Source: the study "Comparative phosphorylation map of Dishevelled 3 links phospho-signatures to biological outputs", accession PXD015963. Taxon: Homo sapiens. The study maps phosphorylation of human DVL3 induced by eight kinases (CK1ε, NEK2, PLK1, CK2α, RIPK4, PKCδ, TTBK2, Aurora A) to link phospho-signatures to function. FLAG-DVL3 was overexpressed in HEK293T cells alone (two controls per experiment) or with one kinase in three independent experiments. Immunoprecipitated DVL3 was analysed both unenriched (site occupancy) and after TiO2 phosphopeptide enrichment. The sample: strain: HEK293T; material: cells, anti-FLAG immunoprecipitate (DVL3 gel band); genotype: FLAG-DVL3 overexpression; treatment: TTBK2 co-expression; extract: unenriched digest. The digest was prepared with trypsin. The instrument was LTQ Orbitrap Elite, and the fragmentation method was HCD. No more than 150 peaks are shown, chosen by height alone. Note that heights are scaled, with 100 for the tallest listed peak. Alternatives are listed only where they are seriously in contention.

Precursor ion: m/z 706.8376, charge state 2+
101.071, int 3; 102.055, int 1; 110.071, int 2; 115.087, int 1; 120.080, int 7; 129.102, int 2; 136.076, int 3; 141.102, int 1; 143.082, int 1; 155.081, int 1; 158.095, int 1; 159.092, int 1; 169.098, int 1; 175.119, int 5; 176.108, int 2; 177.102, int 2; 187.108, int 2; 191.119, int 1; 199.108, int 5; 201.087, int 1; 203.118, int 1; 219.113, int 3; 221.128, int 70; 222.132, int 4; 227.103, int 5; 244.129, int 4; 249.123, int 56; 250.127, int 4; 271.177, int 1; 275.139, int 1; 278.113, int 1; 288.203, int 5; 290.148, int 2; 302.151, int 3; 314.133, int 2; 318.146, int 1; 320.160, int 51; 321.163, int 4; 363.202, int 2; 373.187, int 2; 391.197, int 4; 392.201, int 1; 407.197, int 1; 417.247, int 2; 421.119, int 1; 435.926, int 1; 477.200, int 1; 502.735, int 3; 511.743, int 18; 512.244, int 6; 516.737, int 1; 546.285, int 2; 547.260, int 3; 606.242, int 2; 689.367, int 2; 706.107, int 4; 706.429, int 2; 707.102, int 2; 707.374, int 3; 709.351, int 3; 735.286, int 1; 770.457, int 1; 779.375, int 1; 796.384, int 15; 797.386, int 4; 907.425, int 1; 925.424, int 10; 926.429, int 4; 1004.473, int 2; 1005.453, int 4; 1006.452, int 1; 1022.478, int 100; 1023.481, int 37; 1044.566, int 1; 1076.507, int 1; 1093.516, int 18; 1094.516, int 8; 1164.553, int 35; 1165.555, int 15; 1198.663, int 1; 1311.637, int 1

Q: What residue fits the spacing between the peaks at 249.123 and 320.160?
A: The residue mass of alanine (A) is 71.037, which matches the gap of 71.037.

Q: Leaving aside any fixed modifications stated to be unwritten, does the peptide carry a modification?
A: Negative.

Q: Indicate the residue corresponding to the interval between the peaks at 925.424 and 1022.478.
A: A gap of 97.054 fits proline (P), residue mass 97.053.

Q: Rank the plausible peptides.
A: TFAAPESYEELR
Estimated confidence: very high, 99%

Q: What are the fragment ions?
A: 175.119 is y1, 288.203 is y2, 417.247 is y3, 546.285 is y4, 709.351 is y5, 796.384 is y6, 925.424 is y7, 1022.478 is y8, 511.743 is y8^2, 1093.516 is y9, 547.260 is y9^2, 1164.553 is y10, 249.123 is b2, 320.160 is b3, 391.197 is b4, 158.095 is y1-NH3, 271.177 is y2-NH3, 1004.473 is y8-H2O, 1005.453 is y8-NH3, 502.735 is y8-H2O^2, 302.151 is b3-H2O, 373.187 is b4-H2O, 221.128 is a2, 363.202 is a4, 115.087 is internal AA-CO, 141.102 is internal AP-CO, 143.082 is internal AA, 169.098 is internal AP, 191.119 is internal FA-CO, 199.108 is internal PE-CO, 219.113 is internal FA, 227.103 is internal PE, 290.148 is internal FAA, 314.133 is internal PES, 477.200 is internal PESY, 606.242 is internal PESYE, 735.286 is internal PESYEE, 102.055 is E immonium, 120.080 is F immonium, 136.076 is Y immonium, 222.132 is a2 13C, 250.127 is b2 13C, 321.163 is b3 13C, 392.201 is b4 13C, 512.244 is y8^2 13C, 797.386 is y6 13C, 926.429 is y7 13C, 1006.452 is y8-NH3 13C, 1023.481 is y8 13C, 1094.516 is y9 13C, 1165.555 is y10 13C

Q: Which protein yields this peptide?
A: Nucleolar protein 14 (NOP14, P78316), residues 425 to 436.

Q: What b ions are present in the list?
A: b2, b3 and b4.

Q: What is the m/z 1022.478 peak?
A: That peak, m/z 1022.478, is y8: the last 8 residues (PESYEELR), charge 1+.